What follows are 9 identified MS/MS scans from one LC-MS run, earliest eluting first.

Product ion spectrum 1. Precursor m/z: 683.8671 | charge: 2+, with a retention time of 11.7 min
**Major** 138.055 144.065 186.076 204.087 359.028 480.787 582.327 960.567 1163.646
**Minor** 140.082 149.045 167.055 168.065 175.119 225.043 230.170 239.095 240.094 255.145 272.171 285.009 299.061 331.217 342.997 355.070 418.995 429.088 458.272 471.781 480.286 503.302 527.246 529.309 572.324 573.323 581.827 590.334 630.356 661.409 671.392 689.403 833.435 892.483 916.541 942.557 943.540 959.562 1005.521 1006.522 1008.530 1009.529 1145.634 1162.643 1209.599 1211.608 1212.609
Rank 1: [+229.1629]-TTASVPR + O-linked sugar of composition HexNAc2 (+406.159 Da) (site open)
Reliability: 0.90
Also possible: nothing close
Assigned peaks: 175.12 is y(1) | 272.17 is y(2) | 458.27 is y(4) | 529.31 is y(5) | 630.36 is y(6) | 331.22 is b(1) | 503.30 is b(3) | 590.33 is b(4) | 689.40 is b(5) | 255.15 is y(2)-NH3 | 572.32 is b(4)-H2O | 671.39 is b(5)-H2O | 661.41 is a(5) | 138.06 is HexNAc fragment | 144.07 is HexNAc fragment | 168.07 is HexNAc-2H2O | 186.08 is HexNAc-H2O | 204.09 is HexNAc | 480.79 is Y0++ | 582.33 is Y1++ | 960.57 is Y0 | 1163.65 is Y1 | 230.17 is cleaved tag

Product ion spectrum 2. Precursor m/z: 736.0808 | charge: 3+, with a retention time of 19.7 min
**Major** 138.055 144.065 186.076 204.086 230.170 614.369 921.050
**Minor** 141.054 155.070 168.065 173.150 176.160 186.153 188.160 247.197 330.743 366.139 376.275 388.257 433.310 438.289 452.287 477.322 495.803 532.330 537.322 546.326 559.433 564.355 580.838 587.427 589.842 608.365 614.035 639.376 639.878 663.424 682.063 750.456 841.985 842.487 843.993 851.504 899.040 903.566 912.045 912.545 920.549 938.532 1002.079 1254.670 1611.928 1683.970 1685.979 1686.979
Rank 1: [+229.1629]-K[+229.1629]TSQSTSVSTK[+229.1629] with O-linked sugar of composition HexNAc1Hex1 (+365.132 Da) (unlocalised)
Reliability: 0.90
Also possible: nothing close
Assigned peaks: 376.28 is y(1) | 477.32 is y(2) | 564.36 is y(3) | 663.42 is y(4) | 750.46 is y(5) | 851.50 is y(6) | 938.53 is y(7) | 1254.67 is y(10) | 587.43 is b(1) | 388.26 is b(3)++ | 903.57 is b(4) | 452.29 is b(4)++ | 495.80 is b(5)++ | 546.33 is b(6)++ | 589.84 is b(7)++ | 639.38 is b(8)++ | 537.32 is b(6)-H2O++ | 580.84 is b(7)-H2O++ | 559.43 is a(1) | 138.06 is HexNAc fragment | 144.07 is HexNAc fragment | 168.07 is HexNAc-2H2O | 186.08 is HexNAc-H2O | 204.09 is HexNAc | 366.14 is HexHexNAc | 614.37 is Y0+++ | 682.06 is Y1+++ | 921.05 is Y0++ | 230.17 is cleaved tag | 639.88 is b(8)++ isotope

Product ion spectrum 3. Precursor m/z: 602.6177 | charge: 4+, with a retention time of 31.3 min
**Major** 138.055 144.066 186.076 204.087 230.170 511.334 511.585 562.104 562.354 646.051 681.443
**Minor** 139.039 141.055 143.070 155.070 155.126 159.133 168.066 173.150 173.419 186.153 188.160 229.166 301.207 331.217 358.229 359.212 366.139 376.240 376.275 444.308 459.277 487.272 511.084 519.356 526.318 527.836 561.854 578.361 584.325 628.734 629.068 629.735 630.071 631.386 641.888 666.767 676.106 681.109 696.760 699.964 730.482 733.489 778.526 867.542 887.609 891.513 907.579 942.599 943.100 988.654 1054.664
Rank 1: [+229.1629]-EQPLK[+229.1629]T[+365.1322]PGK[+229.1629]K[+229.1629]
Reliability: 0.90
Also possible: nothing close
Assigned peaks: 376.28 is y(1) | 887.61 is y(4) | 444.31 is y(4)++ | 988.65 is y(5) | 778.53 is y(8)++ | 519.36 is y(8)+++ | 359.21 is b(1) | 487.27 is b(2) | 584.33 is b(3) | 1054.66 is b(5) | 527.84 is b(5)++ | 578.36 is b(6)++ | 331.22 is a(1) | 459.28 is a(2) | 138.06 is HexNAc fragment | 144.07 is HexNAc fragment | 168.07 is HexNAc-2H2O | 186.08 is HexNAc-H2O | 204.09 is HexNAc | 366.14 is HexHexNAc | 511.33 is Y0++++ | 562.10 is Y1++++ | 681.44 is Y0+++ | 230.17 is cleaved tag | 511.59 is Y0++++ isotope | 562.35 is Y1++++ isotope

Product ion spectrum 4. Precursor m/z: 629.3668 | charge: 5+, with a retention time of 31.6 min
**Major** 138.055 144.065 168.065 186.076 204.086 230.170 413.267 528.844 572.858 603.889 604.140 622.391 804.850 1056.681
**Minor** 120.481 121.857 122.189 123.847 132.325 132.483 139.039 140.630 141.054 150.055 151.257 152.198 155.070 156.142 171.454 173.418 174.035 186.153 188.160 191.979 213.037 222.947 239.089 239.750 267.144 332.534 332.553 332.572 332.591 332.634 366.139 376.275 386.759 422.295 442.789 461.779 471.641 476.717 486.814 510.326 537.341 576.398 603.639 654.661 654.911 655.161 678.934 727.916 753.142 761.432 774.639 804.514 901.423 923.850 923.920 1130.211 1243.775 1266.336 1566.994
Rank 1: [+229.1629]-QK[+229.1629]GVTTAVIPPK[+229.1629]EK[+229.1629], carrying O-linked sugar of composition HexNAc2Hex2 (+730.264 Da) at an undetermined site
Reliability: 0.90
Also possible: nothing close
Assigned peaks: 376.28 is y(1) | 1056.68 is y(5) | 528.84 is y(5)++ | 386.76 is b(3)++ | 486.81 is b(5)++ | 537.34 is b(6)++ | 572.86 is b(7)++ | 1243.78 is b(8) | 622.39 is b(8)++ | 678.93 is b(9)++ | 138.06 is HexNAc fragment | 144.07 is HexNAc fragment | 168.07 is HexNAc-2H2O | 186.08 is HexNAc-H2O | 204.09 is HexNAc | 366.14 is HexHexNAc | 603.89 is Y0++++ | 654.66 is Y1++++ | 804.85 is Y0+++ | 230.17 is cleaved tag | 604.14 is Y0++++ isotope | 654.91 is Y1++++ isotope | 655.16 is Y1++++ 2nd isotope

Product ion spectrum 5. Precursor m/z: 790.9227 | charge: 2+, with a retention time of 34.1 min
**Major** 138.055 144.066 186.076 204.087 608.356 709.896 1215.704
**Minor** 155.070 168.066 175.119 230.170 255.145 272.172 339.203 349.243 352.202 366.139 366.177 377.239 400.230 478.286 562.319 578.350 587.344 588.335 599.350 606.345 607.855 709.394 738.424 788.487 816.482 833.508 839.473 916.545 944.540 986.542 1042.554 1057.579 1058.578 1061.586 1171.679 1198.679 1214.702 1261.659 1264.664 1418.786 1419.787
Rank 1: [+229.1629]-FT[+365.1322]QPLQPR
Reliability: 0.90
Also possible: nothing close
Assigned peaks: 175.12 is y(1) | 272.17 is y(2) | 400.23 is y(3) | 738.42 is y(6) | 839.47 is y(7) | 377.24 is b(1) | 478.29 is b(2) | 606.35 is b(3) | 816.48 is b(5) | 944.54 is b(6) | 255.15 is y(2)-NH3 | 588.34 is b(3)-H2O | 349.24 is a(1) | 578.35 is a(3) | 788.49 is a(5) | 916.55 is a(6) | 138.06 is HexNAc fragment | 144.07 is HexNAc fragment | 168.07 is HexNAc-2H2O | 186.08 is HexNAc-H2O | 204.09 is HexNAc | 366.14 is HexHexNAc | 608.36 is Y0++ | 709.90 is Y1++ | 1215.70 is Y0 | 1418.79 is Y1 | 339.20 is internal-QPL | 230.17 is cleaved tag | 1419.79 is Y1 isotope

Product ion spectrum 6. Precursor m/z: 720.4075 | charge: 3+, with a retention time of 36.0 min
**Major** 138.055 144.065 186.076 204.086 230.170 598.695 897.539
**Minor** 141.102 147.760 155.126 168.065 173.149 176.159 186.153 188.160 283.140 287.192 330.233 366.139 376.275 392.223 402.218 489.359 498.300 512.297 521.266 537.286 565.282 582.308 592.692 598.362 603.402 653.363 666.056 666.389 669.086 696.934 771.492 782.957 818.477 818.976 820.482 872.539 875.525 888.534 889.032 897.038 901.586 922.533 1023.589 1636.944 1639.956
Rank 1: [+229.1629]-GDYK[+229.1629]T[+365.1322]PANLK[+229.1629]
Reliability: 0.90
Also possible: nothing close
Assigned peaks: 376.28 is y(1) | 489.36 is y(2) | 603.40 is y(3) | 771.49 is y(5) | 872.54 is y(6) | 696.93 is y(8)++ | 287.19 is b(1) | 402.22 is b(2) | 565.28 is b(3) | 922.53 is b(4) | 1023.59 is b(5) | 512.30 is b(5)++ | 653.36 is b(8)++ | 537.29 is a(3) | 138.06 is HexNAc fragment | 144.07 is HexNAc fragment | 168.07 is HexNAc-2H2O | 186.08 is HexNAc-H2O | 204.09 is HexNAc | 366.14 is HexHexNAc | 598.70 is Y0+++ | 666.39 is Y1+++ | 897.54 is Y0++ | 283.14 is internal-PAN | 230.17 is cleaved tag

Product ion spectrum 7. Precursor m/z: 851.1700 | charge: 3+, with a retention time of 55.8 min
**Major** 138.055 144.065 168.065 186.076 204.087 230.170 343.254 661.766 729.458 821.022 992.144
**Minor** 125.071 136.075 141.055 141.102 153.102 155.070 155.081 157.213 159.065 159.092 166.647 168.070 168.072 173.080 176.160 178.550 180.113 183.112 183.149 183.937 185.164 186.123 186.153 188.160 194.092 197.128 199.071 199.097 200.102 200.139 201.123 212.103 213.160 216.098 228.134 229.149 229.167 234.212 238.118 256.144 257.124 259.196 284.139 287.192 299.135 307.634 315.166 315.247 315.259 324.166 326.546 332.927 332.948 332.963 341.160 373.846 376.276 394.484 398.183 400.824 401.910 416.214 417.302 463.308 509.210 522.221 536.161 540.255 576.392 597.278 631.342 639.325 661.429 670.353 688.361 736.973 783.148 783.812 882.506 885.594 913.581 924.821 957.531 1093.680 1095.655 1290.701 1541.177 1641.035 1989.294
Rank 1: [+229.1629]-LPATEK[+229.1629]PVLLSK[+229.1629], carrying O-linked sugar of composition HexNAc2Hex1 (+568.212 Da) at an undetermined site
Reliability: 0.90
Also possible: nothing close
Assigned peaks: 376.28 is y(1) | 463.31 is y(2) | 576.39 is y(3) | 885.59 is y(6) | 736.97 is y(9)++ | 1641.04 is y(11) | 821.02 is y(11)++ | 343.25 is b(1) | 315.26 is a(1) | 138.06 is HexNAc fragment | 144.07 is HexNAc fragment | 168.07 is HexNAc-2H2O | 186.08 is HexNAc-H2O | 204.09 is HexNAc | 661.77 is Y0+++ | 729.46 is Y1+++ | 992.14 is Y0++ | 1093.68 is Y1++ | 183.11 is internal-LS-H2O | 185.16 is internal-VL-CO | 197.13 is internal-PV | 201.12 is internal-LS | 213.16 is internal-VL | 230.17 is cleaved tag

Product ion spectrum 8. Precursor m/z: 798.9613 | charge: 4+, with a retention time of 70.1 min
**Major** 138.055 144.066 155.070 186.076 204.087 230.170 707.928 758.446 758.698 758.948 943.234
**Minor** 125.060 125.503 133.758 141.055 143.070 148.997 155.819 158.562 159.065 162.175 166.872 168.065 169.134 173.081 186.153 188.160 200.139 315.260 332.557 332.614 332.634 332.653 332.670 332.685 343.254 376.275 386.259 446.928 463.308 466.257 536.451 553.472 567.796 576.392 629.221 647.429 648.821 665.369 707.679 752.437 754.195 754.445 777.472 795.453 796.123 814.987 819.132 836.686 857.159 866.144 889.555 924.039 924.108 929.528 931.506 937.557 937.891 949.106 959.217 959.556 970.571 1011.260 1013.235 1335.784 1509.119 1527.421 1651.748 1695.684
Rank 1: [+229.1629]-IERSTDQVIK[+229.1629]PVNLEALSK[+229.1629] with O-linked sugar of composition HexNAc1Hex1 (+365.132 Da); the site is not settled
Reliability: 0.90
Also possible: nothing close
Assigned peaks: 376.28 is y(1) | 463.31 is y(2) | 576.39 is y(3) | 647.43 is y(4) | 889.56 is y(6) | 949.11 is y(13)++ | 343.25 is b(1) | 931.51 is b(6) | 466.26 is b(6)++ | 814.99 is b(10)++ | 315.26 is a(1) | 138.06 is HexNAc fragment | 144.07 is HexNAc fragment | 168.07 is HexNAc-2H2O | 186.08 is HexNAc-H2O | 204.09 is HexNAc | 707.68 is Y0++++ | 943.23 is Y0+++ | 230.17 is cleaved tag | 707.93 is Y0++++ isotope

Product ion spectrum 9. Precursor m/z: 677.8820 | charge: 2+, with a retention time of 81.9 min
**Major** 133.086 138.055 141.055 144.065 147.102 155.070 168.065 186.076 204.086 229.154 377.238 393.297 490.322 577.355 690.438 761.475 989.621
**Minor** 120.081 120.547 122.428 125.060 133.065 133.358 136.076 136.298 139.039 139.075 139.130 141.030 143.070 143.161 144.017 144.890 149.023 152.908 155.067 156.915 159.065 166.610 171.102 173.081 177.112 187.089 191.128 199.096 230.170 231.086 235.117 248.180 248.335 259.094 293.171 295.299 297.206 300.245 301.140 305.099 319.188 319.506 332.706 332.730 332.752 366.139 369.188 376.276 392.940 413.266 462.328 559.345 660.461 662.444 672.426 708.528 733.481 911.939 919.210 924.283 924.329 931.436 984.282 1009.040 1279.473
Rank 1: [+229.1629]-FIS[+365.1322]LAPL
Reliability: 0.90
Also possible: nothing close
Assigned peaks: 229.15 is y(2) | 377.24 is b(1) | 490.32 is b(2) | 577.36 is b(3) | 690.44 is b(4) | 761.48 is b(5) | 559.35 is b(3)-H2O | 672.43 is b(4)-H2O | 462.33 is a(2) | 662.44 is a(4) | 733.48 is a(5) | 138.06 is HexNAc fragment | 144.07 is HexNAc fragment | 168.07 is HexNAc-2H2O | 186.08 is HexNAc-H2O | 204.09 is HexNAc | 366.14 is HexHexNAc | 989.62 is Y0 | 120.08 is Imm-F | 230.17 is cleaved tag

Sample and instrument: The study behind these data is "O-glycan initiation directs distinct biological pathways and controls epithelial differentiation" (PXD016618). In terms of species, the sample is from Homo sapiens. Recorded for this sample: run type: fraction series; strain: HaCaT; material: keratinocyte cell line; extract: Jacalin lectin enriched desialylated O-glycopeptides; method: TMT10plex, Orbitrap Fusion, HCD/ETD; mixed conditions: wild type, GALNT1 knockout, GALNT2 knockout, GALNT3 knockout (three clones each); fraction: high pH fraction 7. The proteins had been digested by trypsin.